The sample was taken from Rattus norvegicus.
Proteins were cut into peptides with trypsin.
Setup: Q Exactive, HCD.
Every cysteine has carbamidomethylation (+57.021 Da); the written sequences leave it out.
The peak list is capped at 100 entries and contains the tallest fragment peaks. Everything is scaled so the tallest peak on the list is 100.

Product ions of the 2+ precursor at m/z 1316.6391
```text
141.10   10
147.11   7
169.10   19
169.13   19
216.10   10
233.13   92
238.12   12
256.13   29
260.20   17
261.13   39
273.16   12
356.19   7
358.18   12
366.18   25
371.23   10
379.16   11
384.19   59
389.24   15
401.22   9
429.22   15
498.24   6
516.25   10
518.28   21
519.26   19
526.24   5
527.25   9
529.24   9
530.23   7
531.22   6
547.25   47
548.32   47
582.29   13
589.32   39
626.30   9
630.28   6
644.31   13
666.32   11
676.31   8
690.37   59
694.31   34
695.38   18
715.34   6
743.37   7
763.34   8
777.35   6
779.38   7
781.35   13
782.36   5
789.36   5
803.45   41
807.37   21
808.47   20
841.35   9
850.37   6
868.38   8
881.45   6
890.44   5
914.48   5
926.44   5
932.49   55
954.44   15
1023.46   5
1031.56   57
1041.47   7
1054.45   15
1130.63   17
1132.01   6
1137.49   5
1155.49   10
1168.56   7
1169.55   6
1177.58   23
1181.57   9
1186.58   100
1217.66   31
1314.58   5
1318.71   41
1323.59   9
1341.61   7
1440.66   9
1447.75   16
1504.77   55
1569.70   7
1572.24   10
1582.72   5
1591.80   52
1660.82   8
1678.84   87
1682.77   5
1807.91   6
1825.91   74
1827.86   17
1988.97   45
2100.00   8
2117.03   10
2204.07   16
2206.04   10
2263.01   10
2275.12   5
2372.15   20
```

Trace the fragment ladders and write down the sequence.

For the precursor at m/z 1316.6391 in charge state 2+, the neutral mass is 2631.264 Da.

y ladder (C-terminus first), start = water + proton (19.018):
y1 147.11: +128.09 = K
y2 260.20: +113.09 = L/I
y3 389.24: +129.04 = E
y4 518.28: +129.04 = E
y5 589.32: +71.04 = A
y6 690.37: +101.05 = T
y7 803.45: +113.08 = L/I
y8 932.49: +129.04 = E
y9 1031.56: +99.07 = V
y10 1130.63: +99.07 = V
y11 1217.66: +87.03 = S
y12 1318.71: +101.05 = T
y13 1447.75: +129.04 = E
y14 1504.77: +57.02 = G
y15 1591.80: +87.03 = S
y16 1678.84: +87.04 = S
y17 1825.91: +147.07 = F
y18 1988.97: +163.06 = Y
y19 2117.03: +128.06 = Q
y20 2204.07: +87.04 = S
y22 2372.15: +168.08 = perhaps A + P (order unknown)
Delta mass, final y ion to intact peptide (MH+): 260.12 = perhaps L/I + M(+15.99), or P + Y (order unknown)

b series from the N-terminal end, starting value H+ (1.007):
b2 261.13: +260.12 = perhaps L/I + M(+15.99), or P + Y (order unknown)
b3 358.18: +97.05 = P
b4 429.22: +71.04 = A
b5 516.25: +87.03 = S
b6 644.31: +128.06 = Q
b7 807.37: +163.06 = Y
b8 954.44: +147.07 = F
b9 1041.47: +87.03 = S
b? 1314.58: +273.11 = perhaps C(+57.02) + L/I, or S + W (order unknown)

Together the steps give [260.12]PASQYFSSGETSVVELTAEELK, with each open stretch written as its mass. L is written for L/I.

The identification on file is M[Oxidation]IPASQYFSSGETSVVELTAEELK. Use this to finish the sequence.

260.12: M[Oxidation]I, 260.119 by calculation
Calculated mass 2631.263 Da; observed 2631.264 Da.

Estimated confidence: 99%
Marked peaks:
1186.58  y22²⁺
233.13  a2
1678.84  y16
1825.91  y17
384.19  internal-PASQ
690.37  y6
1031.56  y9
932.49  y8
1504.77  y14
1591.80  y15
547.25  internal-PASQY
1988.97  y18
1318.71  y12
803.45  y7
589.32  y5
261.13  b2
694.31  internal-PASQYF
1217.66  y11
256.13  internal-PAS
1177.58  y22-H2O²⁺
807.37  b7
518.28  y4
2372.15  y22
169.10  internal-PA
1130.63  y10
260.20  y2
1447.75  y13
2204.07  y20
954.44  b8
429.22  b4
389.24  y3
644.31  b6
358.18  b3
238.12  internal-PAS-H2O
379.16  internal-SQY
216.10  internal-SQ
141.10  internal-PA-CO
516.25  b5
371.23  y3-H2O
2117.03  y19
626.30  b6-H2O
401.22  a4
2100.00  y19-NH3
1660.82  y16-H2O
743.37  b7-CH4SO
147.11  y1
1041.47  b9
779.38  a7
498.24  b5-H2O
1807.91  y17-H2O
1023.46  b9-H2O
890.44  b8-CH4SO
914.48  y8-H2O
789.36  b7-H2O
1314.58  b12
1682.77  b16-H2O